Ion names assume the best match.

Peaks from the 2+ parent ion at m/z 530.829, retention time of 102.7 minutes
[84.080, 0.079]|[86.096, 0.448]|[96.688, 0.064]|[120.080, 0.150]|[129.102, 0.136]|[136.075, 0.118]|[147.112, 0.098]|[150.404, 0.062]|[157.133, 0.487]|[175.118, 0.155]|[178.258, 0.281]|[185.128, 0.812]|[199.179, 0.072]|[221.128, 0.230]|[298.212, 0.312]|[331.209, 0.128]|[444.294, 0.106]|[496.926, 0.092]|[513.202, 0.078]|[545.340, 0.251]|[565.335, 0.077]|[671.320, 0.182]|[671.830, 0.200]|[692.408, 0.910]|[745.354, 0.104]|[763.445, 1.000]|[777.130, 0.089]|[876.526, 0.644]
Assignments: 84.080 [immonium K-NH3]; 86.096 [immonium L/I]; 120.080 [immonium F]; 129.102 [y1-H2O]; 147.112 [y1]; 157.133 [a2]; 185.128 [b2]; 298.212 [b3]; 545.340 [y4]; 692.408 [y5]; 763.445 [y6]; 876.526 [y7]
Peptide candidates: {"AILAFLREK": "99%"}
Mods: none
Formula: C50H85N13O12
Matched intensity: 72%
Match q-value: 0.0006
Observed mass: 1059.643 Da
Residues whose order the peaks leave open: A1-I2, L6-E8

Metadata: The sample: organism: Saccharomyces cerevisiae. enzyme=trypsin. How were the ions fragmented? By HCD.